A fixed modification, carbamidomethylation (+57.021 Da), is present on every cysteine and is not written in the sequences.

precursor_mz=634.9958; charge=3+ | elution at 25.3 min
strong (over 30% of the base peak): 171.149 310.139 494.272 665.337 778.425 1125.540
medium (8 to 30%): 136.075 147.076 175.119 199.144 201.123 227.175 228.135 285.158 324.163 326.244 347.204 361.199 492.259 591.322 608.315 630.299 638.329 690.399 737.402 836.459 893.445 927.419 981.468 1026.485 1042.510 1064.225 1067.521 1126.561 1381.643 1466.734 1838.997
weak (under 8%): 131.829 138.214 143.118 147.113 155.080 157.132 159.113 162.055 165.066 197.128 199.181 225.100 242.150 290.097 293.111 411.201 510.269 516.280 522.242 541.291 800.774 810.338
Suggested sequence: VVVSHSVQSSDLGNFTAR 0.99
Modified residues: none | Molecular formula: C81H131N25O28 | Mass error: +3.2 ppm | Share of listed intensity explained: 55% | Cleavages seen: 9 of 17 | Source protein: Glycosyl hydrolase family 25 (HMP0721_0693, E6MFB0) | Taxon: Pseudoramibacter alactolyticus | Neutral mass: 1901.966 Da
Assigned peaks:
175.12 y1
347.20 y3
494.27 y4
608.32 y5
665.34 y6
778.43 y7
893.45 y8
1067.52 y10
199.14 b2
836.46 b8
1125.54 b11
324.16 y6-H2O^2
591.32 b6-H2O
690.40 b7-H2O
171.15 a2
225.10 internal-SH
228.14 internal-VQ
285.16 internal-LGN
290.10 internal-SSD
411.20 internal-VSHS

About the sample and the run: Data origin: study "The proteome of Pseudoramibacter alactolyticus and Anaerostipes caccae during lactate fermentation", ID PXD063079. Species in the dataset: Anaerostipes caccae and Pseudoramibacter alactolyticus. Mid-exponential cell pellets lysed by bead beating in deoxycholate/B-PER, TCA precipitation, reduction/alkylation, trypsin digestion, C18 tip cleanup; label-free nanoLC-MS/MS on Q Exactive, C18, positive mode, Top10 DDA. Sample details: material: cells; time: mid-exponential phase. Peptides were generated by digestion with trypsin. The mass spectrometer used was Q Exactive, with HCD as the fragmentation method.